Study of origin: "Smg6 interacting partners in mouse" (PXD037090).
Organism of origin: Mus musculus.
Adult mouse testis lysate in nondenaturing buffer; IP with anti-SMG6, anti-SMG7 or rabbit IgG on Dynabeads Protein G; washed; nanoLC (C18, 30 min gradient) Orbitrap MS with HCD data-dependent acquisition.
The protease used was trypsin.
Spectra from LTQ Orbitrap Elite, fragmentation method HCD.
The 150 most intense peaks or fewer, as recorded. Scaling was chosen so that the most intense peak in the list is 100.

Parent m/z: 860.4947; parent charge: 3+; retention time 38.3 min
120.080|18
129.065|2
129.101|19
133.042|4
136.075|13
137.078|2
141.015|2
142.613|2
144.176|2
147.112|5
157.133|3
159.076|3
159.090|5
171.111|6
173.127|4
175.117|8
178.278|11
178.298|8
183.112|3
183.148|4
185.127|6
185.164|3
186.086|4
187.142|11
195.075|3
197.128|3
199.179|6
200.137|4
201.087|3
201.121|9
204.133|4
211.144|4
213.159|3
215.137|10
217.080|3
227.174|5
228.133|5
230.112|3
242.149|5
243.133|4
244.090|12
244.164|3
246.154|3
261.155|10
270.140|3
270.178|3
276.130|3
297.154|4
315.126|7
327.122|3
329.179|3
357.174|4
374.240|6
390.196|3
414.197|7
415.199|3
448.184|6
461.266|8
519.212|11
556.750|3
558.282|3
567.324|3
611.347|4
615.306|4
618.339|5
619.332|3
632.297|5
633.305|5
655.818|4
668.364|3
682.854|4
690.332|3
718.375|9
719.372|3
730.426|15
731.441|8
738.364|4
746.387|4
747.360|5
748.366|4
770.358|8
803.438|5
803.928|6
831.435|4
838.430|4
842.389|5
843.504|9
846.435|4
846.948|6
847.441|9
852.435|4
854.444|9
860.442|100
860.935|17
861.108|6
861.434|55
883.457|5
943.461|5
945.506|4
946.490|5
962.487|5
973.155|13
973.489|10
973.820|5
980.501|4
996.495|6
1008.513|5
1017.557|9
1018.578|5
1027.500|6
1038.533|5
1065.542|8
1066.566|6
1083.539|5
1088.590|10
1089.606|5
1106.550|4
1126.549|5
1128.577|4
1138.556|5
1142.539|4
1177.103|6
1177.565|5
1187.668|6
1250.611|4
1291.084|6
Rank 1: DQAVENILLSPLVVASSLGLVSLGGK
Match probability: 90%
Other possibilities: none close
Modified residues: none
Error: +1.6 ppm
Share of listed intensity explained: 12%
Cleavages seen: 10 of 25
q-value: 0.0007
Protein match: Serpin H1 (Serpinh1, P19324)
Position in protein: 60-85
Species: Mus musculus
Residues whose order the peaks leave open: D1-Q2, E5-I7, L9-V21
Annotation: y1-H2O at 129.101, b2 at 244.090, y3 at 261.155, y5 at 461.266, b7 at 770.358, b10-H2O at 1065.542, b3 at 315.126, b4 at 414.197, y4 at 374.240, b8 at 883.457, y1 at 147.112, y2 at 204.133, b4 13C at 415.199